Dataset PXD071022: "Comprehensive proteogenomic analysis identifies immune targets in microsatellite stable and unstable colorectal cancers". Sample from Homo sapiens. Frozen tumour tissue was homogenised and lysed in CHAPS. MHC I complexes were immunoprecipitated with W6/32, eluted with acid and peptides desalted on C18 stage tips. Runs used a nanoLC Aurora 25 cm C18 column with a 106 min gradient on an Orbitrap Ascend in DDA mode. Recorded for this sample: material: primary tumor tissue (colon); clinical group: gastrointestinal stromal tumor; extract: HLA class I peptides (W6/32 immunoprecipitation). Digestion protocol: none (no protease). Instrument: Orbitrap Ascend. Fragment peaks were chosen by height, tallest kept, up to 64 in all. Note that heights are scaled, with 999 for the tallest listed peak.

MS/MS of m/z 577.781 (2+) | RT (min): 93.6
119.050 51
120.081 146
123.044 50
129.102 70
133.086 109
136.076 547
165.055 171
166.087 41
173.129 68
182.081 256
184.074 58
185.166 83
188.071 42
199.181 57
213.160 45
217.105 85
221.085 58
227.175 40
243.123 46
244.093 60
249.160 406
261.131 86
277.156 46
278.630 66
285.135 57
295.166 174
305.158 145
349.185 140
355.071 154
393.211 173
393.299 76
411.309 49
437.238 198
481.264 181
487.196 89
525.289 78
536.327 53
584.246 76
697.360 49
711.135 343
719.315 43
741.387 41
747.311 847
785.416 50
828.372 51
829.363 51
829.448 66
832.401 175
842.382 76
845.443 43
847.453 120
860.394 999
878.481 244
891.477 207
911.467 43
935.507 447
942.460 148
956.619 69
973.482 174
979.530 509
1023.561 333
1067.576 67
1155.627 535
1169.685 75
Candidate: HFDSPYLLY (almost certain, 99%)
Mods: none | Cleavages seen: 6 of 8 | Protein: Putative ATP-dependent RNA helicase DHX57 (DHX57, Q6P158) | Species: Homo sapiens
Peak labels:
- 860.394: b7
- 747.311: b6
- 136.076: imm Y
- 182.081: y1
- 832.401: a7
- 295.166: y2
- 973.482: b8
- 120.081: imm F
- 487.196: b4
- 842.382: b7-H2O
- 584.246: b5
- 285.135: b2
- 277.156: y2-H2O
- 719.315: a6